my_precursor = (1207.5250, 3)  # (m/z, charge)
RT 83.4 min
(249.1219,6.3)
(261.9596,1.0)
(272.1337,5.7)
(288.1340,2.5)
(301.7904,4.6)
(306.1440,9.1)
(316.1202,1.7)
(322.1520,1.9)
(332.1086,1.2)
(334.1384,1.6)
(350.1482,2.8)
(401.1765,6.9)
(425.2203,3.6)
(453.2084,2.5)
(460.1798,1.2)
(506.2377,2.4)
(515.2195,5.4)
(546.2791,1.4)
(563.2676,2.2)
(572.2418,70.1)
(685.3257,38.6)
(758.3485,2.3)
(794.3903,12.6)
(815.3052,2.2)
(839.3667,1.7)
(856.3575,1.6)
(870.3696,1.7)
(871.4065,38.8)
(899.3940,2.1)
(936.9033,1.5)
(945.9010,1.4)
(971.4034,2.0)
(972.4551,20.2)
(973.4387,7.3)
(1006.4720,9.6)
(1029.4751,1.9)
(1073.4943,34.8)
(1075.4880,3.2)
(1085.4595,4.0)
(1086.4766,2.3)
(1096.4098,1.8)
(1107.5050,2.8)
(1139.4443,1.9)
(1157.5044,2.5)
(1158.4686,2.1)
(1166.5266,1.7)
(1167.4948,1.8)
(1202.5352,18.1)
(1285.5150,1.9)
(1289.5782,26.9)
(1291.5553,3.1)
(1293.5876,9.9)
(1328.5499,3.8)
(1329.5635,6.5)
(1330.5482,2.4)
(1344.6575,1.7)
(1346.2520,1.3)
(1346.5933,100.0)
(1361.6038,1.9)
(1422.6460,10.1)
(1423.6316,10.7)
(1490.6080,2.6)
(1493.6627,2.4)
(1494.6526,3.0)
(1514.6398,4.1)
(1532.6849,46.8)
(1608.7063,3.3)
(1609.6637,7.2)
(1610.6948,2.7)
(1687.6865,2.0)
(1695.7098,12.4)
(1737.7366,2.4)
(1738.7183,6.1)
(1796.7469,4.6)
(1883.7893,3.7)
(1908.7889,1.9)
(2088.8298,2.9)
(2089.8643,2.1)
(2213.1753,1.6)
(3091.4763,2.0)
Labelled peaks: y12 at 1346.5933, y5 at 572.2418, y13 at 1532.6849, y7 at 871.4065, y6 at 685.3257, y9 at 1073.4943, y11 at 1289.5782, y8 at 972.4551, y10 at 1202.5352, b8 at 794.3903, y14 at 1695.7098, b13 at 1422.6460, b12 at 1293.5876, b10 at 1006.4720, b3 at 306.1440, y3 at 401.1765, y12-17 at 1329.5635, b2 at 249.1219, y2 at 272.1337, y4 at 515.2195, y13-18 at 1514.6398, y16 at 1883.7893, a4 at 425.2203, b15 at 1608.7063, b11 at 1107.5050, internal-YW at 350.1482, b29(2+) at 1610.6948, b4 at 453.2084, b3-18 at 288.1340, b21-18(2+) at 1157.5044, b14 at 1493.6627, b16 at 1737.7366, b5-18 at 506.2377, b6-18 at 563.2676, internal-YW-28 at 322.1520, b18-17 at 1908.7889, y14-18(2+) at 839.3667, internal-WGSE at 460.1798, internal-DES at 332.1086
Possible identities: {"TFGFAGGRPDTWEADESTYWGSETTWLGNED[Dehydrated]R": "highly likely, 85%"}
Modified residues: dehydration on D31; Bonds covered: 24 of 31; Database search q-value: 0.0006; Protein match: Catalase-peroxidase (katG, A0A8S8ZXI8); Protein positions: 163-194; Species: Sordaria macrospora

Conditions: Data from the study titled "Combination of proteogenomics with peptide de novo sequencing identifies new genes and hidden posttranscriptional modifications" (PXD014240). Organism: Sordaria macrospora. Sample details: strain: R19027 (wild type); genotype: wild type; genome: PRJNA391581; material: mycelium; time: 7 days; medium: BMM liquid medium; method: trypsin digestion, pH 8. The proteins were cleaved with trypsin.